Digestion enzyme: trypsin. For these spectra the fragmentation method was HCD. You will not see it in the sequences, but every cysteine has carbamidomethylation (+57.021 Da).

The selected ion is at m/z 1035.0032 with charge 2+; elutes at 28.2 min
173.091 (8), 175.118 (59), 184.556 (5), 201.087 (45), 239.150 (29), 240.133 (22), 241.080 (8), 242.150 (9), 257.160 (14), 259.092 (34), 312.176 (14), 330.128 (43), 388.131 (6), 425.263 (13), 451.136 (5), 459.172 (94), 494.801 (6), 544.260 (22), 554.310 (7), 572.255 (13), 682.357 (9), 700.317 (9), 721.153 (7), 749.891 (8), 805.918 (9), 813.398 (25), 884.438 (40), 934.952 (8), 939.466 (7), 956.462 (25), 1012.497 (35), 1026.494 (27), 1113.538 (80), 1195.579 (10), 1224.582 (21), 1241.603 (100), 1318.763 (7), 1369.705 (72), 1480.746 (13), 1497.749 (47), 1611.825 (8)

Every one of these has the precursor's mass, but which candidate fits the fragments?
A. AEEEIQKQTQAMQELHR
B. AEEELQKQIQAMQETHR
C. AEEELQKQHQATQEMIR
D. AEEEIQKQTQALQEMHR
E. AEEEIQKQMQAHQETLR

AEEEIQKQTQAMQELHR (A). The matched b and y ions number 20 for A, 14 for B, 13 for C, 17 for D and 14 for E.

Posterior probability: 0.99
Assignments: 173.091 a2, 175.118 y1, 201.087 b2, 241.080 int EE-H2O, 242.150 int IQ, 257.160 int QK, 259.092 int EE, 312.176 y2, 330.128 b3, 388.131 int EEE, 425.263 y3, 459.172 b4, 544.260 a5, 554.310 y4, 572.255 b5, 682.357 y5, 700.317 b6, 805.918 y13++, 813.398 y6, 884.438 y7, 934.952 y15++, 956.462 b8, 1012.497 y8, 1026.494 precursor-NH3++, 1113.538 y9, 1224.582 y10-NH3, 1241.603 y10, 1369.705 y11, 1480.746 y12-NH3, 1497.749 y12